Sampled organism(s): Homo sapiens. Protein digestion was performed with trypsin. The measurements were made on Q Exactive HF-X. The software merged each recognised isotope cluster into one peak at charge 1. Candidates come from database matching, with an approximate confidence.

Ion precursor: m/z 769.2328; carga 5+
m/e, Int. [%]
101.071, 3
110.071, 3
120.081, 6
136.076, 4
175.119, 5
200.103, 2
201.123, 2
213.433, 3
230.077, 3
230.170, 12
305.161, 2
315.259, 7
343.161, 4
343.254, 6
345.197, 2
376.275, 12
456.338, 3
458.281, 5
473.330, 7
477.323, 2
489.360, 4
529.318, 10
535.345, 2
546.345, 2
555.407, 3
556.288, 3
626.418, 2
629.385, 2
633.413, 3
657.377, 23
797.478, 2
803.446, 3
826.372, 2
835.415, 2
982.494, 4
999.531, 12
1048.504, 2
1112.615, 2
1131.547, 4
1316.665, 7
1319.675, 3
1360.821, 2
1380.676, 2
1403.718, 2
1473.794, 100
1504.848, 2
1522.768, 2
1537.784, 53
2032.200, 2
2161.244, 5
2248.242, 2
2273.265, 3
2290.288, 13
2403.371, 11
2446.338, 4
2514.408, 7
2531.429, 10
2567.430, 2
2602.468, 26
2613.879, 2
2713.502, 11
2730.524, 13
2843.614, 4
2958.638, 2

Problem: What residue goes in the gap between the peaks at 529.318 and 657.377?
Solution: A residue mass of 128.059, that of glutamine (Q), matches the observed gap of 128.059.

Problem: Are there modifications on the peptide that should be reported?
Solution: Yes. Present: a TMT 6/10/11-plex tag on the N-terminus, a TMT 6/10/11-plex tag on K17, a TMT 6/10/11-plex tag on K19 and a TMT 6/10/11-plex tag on K25.

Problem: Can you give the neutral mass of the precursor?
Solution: M = (m/z − 1.00728) × 5 = 3841.128 Da.

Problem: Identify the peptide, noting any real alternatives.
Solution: {"[TMT6plex]-DLAQINDLQAQLEEANK[TMT6plex]EK[TMT6plex]QELQEK[TMT6plex]": "99%"}

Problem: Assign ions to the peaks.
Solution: imm. Q (101.071), intact tag (230.170), int. IND (343.161), b1 (345.197), y1 (376.275), b2 (458.281), b3 (529.318), a4 (629.385), b4 (657.377), b7 (999.531), b8 (1112.615), y7 (1360.821), y11 (2032.200), y12 (2161.244), y13-NH3 (2273.265), y13 (2290.288), y14 (2403.371), y15-NH3 (2514.408), y15 (2531.429), y16 (2602.468), y17-NH3 (2713.502), y17 (2730.524), y18 (2843.614), y19 (2958.638)

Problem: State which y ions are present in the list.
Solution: y1, y7, y11, y12, y13, y14, y15, y16, y17, y18 and y19.